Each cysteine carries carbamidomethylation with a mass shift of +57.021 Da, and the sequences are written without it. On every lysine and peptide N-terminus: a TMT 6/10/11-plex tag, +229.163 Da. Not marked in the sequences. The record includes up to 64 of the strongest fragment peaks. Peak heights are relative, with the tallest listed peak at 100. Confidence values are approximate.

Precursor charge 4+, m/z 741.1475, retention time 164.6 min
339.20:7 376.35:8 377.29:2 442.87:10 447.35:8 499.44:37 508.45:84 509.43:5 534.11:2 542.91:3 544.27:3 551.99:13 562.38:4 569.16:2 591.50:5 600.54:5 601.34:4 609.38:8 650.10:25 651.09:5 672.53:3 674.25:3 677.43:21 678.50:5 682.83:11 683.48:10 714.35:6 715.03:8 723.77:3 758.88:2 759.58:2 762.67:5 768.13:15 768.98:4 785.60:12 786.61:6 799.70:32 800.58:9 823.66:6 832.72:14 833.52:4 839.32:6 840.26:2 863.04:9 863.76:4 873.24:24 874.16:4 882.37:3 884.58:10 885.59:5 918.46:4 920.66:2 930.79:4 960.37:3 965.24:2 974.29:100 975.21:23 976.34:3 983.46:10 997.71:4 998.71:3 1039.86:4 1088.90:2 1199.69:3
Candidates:
#1 TDLLIVLSDVEGLFDSPPGSDDAK	0.99
Molecular formula: C126[13C]8H215N27[15N]2O45; Monoisotopic mass: 2960.5636 Da; Cleavages seen: 15 of 23; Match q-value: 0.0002; Protein: Delta-1-pyrroline-5-carboxylate synthase (ALDH18A1, P54886); Order not shown by the fragments: T1-L4, S8-V10, G12-L13, P18-S20
Assigned peaks: 376.35 [y1 +K], 447.35 [y2 +A], 562.38 [y3 +D], 677.43 [y4 +D], 339.20 [y4++], 918.46 [y7 +PGS], 508.45 [y8++ +P], 551.99 [y9++ +S], 609.38 [y10++ +D], 682.83 [y11++ +F], 768.13 [y13++ +GL], 832.72 [y14++ +E], 983.46 [y17++ +SDV], 672.53 [b4], 785.60 [b5 +I], 884.58 [b6 +V], 442.87 [b6++], 997.71 [b7 +L], 499.44 [b7++], 650.10 [b10++ +SDV], 799.70 [b13++ +EGL], 873.24 [b14++ +F], 974.29 [b16++ +DS], 377.29 [y1 iso1], 678.50 [y4 iso1], 786.61 [b5 iso1], 885.59 [b6 iso1], 998.71 [b7 iso1]

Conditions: Sample species: Homo sapiens. The protease here was trypsin. The fragmentation method was CID, and the measurements were made on Orbitrap Fusion Lumos. Expect fragment mass errors of up to 0.5 m/z.